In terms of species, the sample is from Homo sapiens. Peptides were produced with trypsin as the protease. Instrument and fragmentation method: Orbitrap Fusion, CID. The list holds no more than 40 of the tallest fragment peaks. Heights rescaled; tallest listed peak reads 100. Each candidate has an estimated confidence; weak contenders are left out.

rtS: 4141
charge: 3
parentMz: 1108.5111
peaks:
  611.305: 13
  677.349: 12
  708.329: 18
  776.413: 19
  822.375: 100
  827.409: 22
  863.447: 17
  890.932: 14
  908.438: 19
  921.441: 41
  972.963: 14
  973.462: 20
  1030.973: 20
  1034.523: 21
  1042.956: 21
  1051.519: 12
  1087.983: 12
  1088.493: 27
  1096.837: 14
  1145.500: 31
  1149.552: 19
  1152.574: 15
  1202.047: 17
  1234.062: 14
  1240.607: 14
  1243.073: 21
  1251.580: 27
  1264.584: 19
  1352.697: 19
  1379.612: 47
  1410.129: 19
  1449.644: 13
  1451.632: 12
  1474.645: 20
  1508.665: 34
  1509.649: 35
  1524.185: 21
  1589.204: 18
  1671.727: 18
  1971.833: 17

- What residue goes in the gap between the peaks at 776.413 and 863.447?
  The difference is 87.034, which corresponds to serine (S), residue mass 87.032.

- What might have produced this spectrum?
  {"PSAAVNHVSSTTSLGENYEDDDLVNSDEVMK": "99%"}

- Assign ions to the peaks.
  822.375 = y7+; 1379.612 = y12+; 921.441 = y8+; 1508.665 = y13+; 1145.500 = b22++; 1251.580 = b24++; 1088.493 = b21++ isotope; 1034.523 = y9+; 1042.956 = y18++; 1243.073 = b24-NH3++; 973.462 = b19++ isotope; 776.413 = b8+; 1264.584 = y11+; 1352.697 = b14+; 1149.552 = y10+; 908.438 = b18++; 1671.727 = y14+; 1589.204 = b30++; 708.329 = y6+; 1202.047 = b23++; 863.447 = b9+; 1971.833 = y17+; 1152.574 = b12+; 972.963 = b19++; 611.305 = b13-H2O++; 1449.644 = y26++; 1051.519 = b11+; 1087.983 = b21++; 677.349 = b7+